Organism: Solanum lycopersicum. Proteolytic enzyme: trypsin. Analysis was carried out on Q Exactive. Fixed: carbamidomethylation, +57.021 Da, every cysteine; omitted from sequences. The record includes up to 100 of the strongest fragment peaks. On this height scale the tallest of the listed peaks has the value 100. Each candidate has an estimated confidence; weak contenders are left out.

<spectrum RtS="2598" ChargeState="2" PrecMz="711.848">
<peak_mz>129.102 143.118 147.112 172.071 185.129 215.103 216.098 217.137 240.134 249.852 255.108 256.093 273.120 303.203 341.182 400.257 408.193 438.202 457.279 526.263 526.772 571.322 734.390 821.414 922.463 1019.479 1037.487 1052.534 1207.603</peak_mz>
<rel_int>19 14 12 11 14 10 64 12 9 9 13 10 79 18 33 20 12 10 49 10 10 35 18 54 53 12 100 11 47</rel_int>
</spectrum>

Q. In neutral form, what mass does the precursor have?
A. With 1.00728 as the proton mass, (m/z − 1.00728) × 2 = 1421.681 Da.

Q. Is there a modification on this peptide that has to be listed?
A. No reportable modification.

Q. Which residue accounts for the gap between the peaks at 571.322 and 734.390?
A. They sit 163.068 apart, and that matches tyrosine (Y) (residue mass 163.063).

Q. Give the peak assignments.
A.
m/z 147.112: y1+
m/z 303.203: y3+
m/z 400.257: y4+
m/z 457.279: y5+
m/z 571.322: y6+
m/z 734.390: y7+
m/z 821.414: y8+
m/z 922.463: y9+
m/z 1037.487: y10+
m/z 1207.603: y12+
m/z 216.098: b2+
m/z 273.120: b3+
m/z 129.102: y1-H2O+
m/z 1019.479: y10-H2O+
m/z 255.108: b3-H2O+
m/z 256.093: b3-NH3+
m/z 172.071: NG internal

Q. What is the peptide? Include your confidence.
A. {"TNGLDTSYNGPGVK": "99%"}

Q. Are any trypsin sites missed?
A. No, none.

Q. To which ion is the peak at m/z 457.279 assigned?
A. m/z 457.279: y5+, the last 5 residues (GPGVK), charge 1+.

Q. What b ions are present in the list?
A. b2 and b3.

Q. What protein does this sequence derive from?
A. Acid beta-fructofuranosidase (TIV1, P29000), residues 309 to 322; the same sequence is also encoded elsewhere (other genes: 4).